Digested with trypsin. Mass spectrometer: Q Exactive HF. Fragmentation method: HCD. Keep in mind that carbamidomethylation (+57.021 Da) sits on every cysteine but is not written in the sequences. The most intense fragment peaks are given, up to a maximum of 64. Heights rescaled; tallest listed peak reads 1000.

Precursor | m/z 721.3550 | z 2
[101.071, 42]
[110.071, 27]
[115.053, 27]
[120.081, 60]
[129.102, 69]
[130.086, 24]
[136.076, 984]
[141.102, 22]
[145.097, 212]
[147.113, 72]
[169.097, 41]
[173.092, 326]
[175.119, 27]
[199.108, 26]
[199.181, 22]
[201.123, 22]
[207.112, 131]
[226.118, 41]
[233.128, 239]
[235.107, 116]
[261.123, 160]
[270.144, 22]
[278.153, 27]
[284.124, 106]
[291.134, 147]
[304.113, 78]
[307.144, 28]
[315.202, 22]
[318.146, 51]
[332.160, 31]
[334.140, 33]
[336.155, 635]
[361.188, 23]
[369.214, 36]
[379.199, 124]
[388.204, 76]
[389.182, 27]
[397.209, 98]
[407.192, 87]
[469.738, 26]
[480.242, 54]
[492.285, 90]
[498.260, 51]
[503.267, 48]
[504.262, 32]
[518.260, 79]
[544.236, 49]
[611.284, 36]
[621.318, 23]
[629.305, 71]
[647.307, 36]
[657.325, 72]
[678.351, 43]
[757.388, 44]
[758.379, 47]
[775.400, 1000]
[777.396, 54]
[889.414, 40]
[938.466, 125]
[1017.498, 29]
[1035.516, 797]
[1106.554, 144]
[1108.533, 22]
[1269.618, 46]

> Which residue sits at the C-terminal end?
K = lysine.

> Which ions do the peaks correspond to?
{"y1": 147.113, "y2": 278.153, "y3": 379.199, "y4": 492.285, "y6": 678.351, "y7": 775.400, "y7++": 388.204, "y8": 938.466, "y8++": 469.738, "y9": 1035.516, "y9++": 518.260, "y10": 1106.554, "y11": 1269.618, "b2": 173.092, "b3": 336.155, "b4": 407.192, "y1-H2O": 129.102, "y1-NH3": 130.086, "y2-NH3": 261.123, "y3-H2O": 361.188, "y7-H2O": 757.388, "y7-NH3": 758.379, "y9-H2O": 1017.498, "b3-H2O": 318.146, "b4-H2O": 389.182, "a2": 145.097, "int AP-CO": 141.102, "int AP": 169.097, "int AY-CO": 207.112, "int AY": 235.107, "int PGE": 284.124, "int YAP": 332.160, "int PGEI": 397.209, "int PYPGE": 544.236, "int PYPGEI": 657.325, "immonium Y": 136.076}

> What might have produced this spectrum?
TAYAPYPGEITMK
Confidence in the match: 0.99
Other contenders: none

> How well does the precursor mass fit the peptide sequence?
The deviation from the calculated m/z of 721.3552 is -0.3 ppm.

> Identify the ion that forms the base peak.
m/z 775.400 = y7; the last 7 residues (PGEITMK), charge 1+.

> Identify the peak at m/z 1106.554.
The identity of the m/z 1106.554 peak is y10: the last 10 residues (APYPGEITMK), charge 1+.

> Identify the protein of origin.
Uncharacterized protein (pdam_00012414, A0A3M6TZ40, Pocillopora damicornis), residues 125 to 137; the same sequence is also encoded elsewhere (other genes: 1).